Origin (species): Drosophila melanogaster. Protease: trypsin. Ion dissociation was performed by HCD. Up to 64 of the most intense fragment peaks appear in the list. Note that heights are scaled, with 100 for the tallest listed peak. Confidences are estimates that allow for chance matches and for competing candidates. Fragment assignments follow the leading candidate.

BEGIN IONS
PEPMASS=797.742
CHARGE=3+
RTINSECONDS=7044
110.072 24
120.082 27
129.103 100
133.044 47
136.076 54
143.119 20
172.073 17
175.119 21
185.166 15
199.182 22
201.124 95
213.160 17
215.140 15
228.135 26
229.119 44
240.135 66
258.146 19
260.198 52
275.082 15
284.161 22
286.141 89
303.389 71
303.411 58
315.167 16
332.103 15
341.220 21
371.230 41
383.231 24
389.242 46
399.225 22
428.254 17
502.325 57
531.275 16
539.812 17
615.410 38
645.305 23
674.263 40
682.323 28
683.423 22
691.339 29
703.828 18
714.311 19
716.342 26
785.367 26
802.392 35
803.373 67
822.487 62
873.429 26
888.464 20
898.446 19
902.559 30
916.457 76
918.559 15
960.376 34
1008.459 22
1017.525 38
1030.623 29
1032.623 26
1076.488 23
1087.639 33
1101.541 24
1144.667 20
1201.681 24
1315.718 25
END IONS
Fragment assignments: {"133.044": "imm C(cam)", "172.073": "internal-GGG", "260.198": "y2", "315.167": "b3", "332.103": "internal-C[Carbamidomethyl]NG", "371.230": "y3-H2O", "389.242": "y3", "428.254": "b4", "502.325": "y4", "615.410": "y5", "645.305": "b6", "716.342": "b7", "785.367": "b8-H2O", "803.373": "b8", "888.464": "a9", "898.446": "b9-H2O", "902.559": "y8", "916.457": "b9", "1030.623": "y10", "1076.488": "b10", "1087.639": "y11", "1144.667": "y12", "1201.681": "y13", "1315.718": "y14"}
Interpretation: KGELGC[Carbamidomethyl]ASIC[Carbamidomethyl]NGGGGASSILIEKL
Est. probability: 99%
Modified residues: carbamidomethylation on C6 and carbamidomethylation on C10
Molecular formula: C99H171N29O35S2
Bonds covered: 16 of 23
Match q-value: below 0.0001
Residues the ladder does not order: K1-E3, G5-C6, G15-A16, S17-I19, K23-L24